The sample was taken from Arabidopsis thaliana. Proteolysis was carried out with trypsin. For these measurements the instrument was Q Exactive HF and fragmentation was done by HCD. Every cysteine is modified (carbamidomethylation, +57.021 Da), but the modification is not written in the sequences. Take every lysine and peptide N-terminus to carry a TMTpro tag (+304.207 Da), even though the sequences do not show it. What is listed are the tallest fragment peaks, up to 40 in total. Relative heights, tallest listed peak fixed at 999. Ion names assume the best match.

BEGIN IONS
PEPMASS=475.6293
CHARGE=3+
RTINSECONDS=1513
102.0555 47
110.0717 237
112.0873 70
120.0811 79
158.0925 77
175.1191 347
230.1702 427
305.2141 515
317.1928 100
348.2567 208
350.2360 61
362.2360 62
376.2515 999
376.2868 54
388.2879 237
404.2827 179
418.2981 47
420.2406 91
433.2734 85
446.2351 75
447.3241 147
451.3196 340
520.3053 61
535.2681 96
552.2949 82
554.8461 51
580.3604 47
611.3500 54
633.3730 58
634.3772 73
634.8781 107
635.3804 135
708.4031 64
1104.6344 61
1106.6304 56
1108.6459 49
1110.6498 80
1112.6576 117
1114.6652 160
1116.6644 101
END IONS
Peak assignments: 102.06 immonium E | 112.09 immonium R-NH3 | 158.09 y1-NH3 | 175.12 y1 | 305.21 whole tag | 317.19 y3 | 418.30 b1 | 446.24 y4 | 554.85 b4++
Top hit: LKEEAAR
How sure: low, 40%
Also possible: KIEEAAR, very low, 35%
More than one sequence is compatible with the scan.